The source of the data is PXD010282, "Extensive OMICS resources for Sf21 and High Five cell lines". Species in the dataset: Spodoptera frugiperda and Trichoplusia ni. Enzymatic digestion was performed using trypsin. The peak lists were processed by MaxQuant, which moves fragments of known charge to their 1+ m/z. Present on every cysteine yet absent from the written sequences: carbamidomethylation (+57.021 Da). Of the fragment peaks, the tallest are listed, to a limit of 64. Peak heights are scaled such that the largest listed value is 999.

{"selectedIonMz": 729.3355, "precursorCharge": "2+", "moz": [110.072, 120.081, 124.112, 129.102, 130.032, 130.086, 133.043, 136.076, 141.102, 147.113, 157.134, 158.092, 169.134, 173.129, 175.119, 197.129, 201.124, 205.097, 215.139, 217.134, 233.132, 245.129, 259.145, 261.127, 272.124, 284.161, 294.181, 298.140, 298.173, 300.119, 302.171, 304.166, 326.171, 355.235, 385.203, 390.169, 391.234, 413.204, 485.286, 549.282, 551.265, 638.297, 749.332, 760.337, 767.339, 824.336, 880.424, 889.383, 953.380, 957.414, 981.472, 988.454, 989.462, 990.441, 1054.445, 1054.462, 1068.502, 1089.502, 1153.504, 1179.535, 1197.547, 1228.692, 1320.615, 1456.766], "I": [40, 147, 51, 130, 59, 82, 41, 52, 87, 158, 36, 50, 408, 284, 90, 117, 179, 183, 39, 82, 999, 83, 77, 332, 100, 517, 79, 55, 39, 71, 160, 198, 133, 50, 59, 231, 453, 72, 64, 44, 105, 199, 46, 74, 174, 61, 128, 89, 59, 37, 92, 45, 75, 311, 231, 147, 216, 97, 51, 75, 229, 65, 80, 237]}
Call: M[Oxidation]IESTIESCPFK
How sure: 99%
Mods: oxidation on M1 | Monoisotopic mass: 1456.6578 Da | Error: -0.9 ppm | Intensity explained: 57% | Bonds covered: 10 of 11 | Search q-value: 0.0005 | Order not shown by the fragments: M1-I2
Marked peaks:
Imm-F 120.081
y1-H2O 129.102
y1-NH3 130.086
Imm-C(cam) 133.043
y1 147.113
b2-CH4SO 197.129
int(TI) 215.139
int(PF-CO) 217.134
a2 233.132
int(PF) 245.129
b2 261.127
int(STI-H2O) 284.161
y2 294.181
int(STI) 302.171
b3-CH4SO 326.171
b3 390.169
y3 391.234
b4-CH4SO 413.204
y4 551.265
y5 638.297
y6-H2O 749.332
y6 767.339
y7 880.424
y8 981.472
y9 1068.502
y10-H2O 1179.535
y10 1197.547